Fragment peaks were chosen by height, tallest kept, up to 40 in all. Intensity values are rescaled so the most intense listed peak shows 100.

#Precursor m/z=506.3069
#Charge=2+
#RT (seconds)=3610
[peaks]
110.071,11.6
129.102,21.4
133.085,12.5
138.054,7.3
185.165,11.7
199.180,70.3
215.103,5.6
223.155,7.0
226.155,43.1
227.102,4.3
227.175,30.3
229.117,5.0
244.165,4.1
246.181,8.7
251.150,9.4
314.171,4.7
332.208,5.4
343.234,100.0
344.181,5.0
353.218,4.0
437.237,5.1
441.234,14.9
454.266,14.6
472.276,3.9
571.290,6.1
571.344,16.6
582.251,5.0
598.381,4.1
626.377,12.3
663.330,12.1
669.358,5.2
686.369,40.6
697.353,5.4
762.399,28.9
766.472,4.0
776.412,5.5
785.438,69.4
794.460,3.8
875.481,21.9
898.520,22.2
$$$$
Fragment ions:
246.181 y2 +KV
343.234 y3 +P
472.276 y4 +E
571.344 y5 +V
686.369 y6 +D
785.438 y7 +V
898.520 y8 +L
227.175 b2 +LL
454.266 y4-H2O
199.180 a2
215.103 internal VD
226.155 internal PK
227.102 internal EP
229.117 internal VE
314.171 internal VDV
Putative peptide: LLVDVEPKV (near certain)
PTMs: none
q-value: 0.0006
Species: Homo sapiens
Neutral mass: 1010.599 Da

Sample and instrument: The sample under study is from Homo sapiens. Keep in mind that nobody digested this sample with a protease before measuring it. Spectra from Orbitrap Fusion.